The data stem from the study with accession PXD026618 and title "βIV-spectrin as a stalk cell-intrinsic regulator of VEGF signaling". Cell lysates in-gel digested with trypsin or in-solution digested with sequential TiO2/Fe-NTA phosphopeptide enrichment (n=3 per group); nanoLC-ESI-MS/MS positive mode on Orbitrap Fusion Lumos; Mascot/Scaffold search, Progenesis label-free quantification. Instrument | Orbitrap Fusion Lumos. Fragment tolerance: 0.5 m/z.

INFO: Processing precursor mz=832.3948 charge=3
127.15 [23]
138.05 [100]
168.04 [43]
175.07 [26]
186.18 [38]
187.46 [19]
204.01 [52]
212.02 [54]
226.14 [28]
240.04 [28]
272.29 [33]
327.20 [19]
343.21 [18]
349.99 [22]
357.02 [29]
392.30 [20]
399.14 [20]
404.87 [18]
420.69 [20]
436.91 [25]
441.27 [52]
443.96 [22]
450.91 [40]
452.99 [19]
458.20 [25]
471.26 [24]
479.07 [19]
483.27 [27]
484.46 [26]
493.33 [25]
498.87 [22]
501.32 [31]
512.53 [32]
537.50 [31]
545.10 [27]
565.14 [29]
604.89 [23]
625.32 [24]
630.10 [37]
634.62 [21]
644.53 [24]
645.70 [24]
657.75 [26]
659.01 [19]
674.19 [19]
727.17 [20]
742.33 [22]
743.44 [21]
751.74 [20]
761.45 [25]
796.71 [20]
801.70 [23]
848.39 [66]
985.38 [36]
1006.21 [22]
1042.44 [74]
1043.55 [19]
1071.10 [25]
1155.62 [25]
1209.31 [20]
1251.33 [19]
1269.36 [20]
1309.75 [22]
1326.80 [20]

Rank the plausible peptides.
GS(+79.97)LQDVDVAGFGNLGHSASFLAPR
Assignment confidence: confident, 99%

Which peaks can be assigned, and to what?
1042.44 [y10] | 848.39 [y8] | 985.38 [y9] | 272.29 [y2] | 240.04 [b3-98] | 483.27 [b9^2 or b5-98] | 175.07 [y1] | 1155.62 [y11] | 761.45 [y7] | 493.33 [y9^2] | 604.89 [b12-18^2] | 801.70 [y16^2] | 727.17 [b14^2] | 1043.55 [y10 M+1] | 343.21 [y3]

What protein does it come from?
Pleckstrin homology-like domain family B member 2 (Phldb2, Q8K1N2), residues 509 to 532.